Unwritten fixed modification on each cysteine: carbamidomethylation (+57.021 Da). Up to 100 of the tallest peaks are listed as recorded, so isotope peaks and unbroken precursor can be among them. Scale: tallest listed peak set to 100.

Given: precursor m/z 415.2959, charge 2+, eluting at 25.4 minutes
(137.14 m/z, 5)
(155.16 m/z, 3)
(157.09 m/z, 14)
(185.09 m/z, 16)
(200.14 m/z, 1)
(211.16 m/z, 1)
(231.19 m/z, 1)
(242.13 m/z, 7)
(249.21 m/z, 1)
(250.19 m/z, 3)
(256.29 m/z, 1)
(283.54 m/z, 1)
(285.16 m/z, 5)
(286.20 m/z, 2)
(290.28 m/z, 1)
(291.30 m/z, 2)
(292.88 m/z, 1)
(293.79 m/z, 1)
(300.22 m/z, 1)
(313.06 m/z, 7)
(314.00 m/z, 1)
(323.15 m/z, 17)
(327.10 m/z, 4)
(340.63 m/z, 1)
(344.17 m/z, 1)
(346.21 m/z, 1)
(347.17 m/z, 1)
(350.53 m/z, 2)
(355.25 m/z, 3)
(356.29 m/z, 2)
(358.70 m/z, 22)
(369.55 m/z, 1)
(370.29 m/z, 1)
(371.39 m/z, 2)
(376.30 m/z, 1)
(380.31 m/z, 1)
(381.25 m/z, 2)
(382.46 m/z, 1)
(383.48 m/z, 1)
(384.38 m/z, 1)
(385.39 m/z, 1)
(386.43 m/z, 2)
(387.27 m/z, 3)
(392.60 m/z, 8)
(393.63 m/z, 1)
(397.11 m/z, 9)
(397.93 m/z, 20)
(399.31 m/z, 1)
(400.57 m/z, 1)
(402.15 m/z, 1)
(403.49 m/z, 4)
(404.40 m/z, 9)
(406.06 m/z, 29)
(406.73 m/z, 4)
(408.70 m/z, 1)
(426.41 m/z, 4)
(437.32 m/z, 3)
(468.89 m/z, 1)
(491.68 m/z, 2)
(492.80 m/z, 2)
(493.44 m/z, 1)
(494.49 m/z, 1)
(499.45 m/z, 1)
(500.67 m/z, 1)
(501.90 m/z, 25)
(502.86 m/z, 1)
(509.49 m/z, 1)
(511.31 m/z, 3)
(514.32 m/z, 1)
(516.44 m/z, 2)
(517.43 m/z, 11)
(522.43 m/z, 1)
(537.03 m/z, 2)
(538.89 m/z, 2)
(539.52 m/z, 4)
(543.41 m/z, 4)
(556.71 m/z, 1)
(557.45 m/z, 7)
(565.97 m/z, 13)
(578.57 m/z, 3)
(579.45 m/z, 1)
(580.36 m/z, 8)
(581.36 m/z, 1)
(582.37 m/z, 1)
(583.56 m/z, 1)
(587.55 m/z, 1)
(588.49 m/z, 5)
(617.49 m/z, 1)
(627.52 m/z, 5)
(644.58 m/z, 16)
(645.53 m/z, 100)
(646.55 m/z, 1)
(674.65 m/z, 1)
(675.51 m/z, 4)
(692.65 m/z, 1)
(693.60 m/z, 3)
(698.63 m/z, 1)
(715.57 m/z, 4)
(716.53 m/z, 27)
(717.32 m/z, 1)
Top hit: LAGAILK(+8.01)K(+8.01) - very strong, 99%
PTMs: a heavy SILAC label on K7 and a heavy SILAC label on K8
Formula: C26[13C]12H72N6[15N]4O9
Theoretical neutral mass: 828.5768 Da
Error: +0.6 ppm
Protein match: Phosphate acyltransferase (plsX, A6QGC9)
Order not shown by the fragments: none
Fragment ions:
y6: 645.53
y7: 716.53
y7²⁺: 358.70
y6²⁺: 323.15
b2: 185.09
a2: 157.09
y4: 517.43
y3: 404.40
b3: 242.13
y5: 588.49
y1-H2O: 137.14
y6-H2O: 627.52
b7: 675.51
b5: 426.41
b6: 539.52
y3-NH3: 387.27
y1: 155.16
y2: 291.30
y6 isotope: 646.55

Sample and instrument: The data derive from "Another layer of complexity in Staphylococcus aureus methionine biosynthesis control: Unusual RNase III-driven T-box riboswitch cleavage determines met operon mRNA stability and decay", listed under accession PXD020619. organism=Staphylococcus aureus subsp. aureus str. Newman. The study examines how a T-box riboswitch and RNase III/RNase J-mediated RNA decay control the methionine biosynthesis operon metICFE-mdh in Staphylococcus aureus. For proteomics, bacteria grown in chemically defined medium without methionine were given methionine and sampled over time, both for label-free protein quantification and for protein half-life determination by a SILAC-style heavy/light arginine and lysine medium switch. Proteolysis was carried out with trypsin. Fragmentation = CID. The fragment scans are low resolution (about ±0.5 m/z).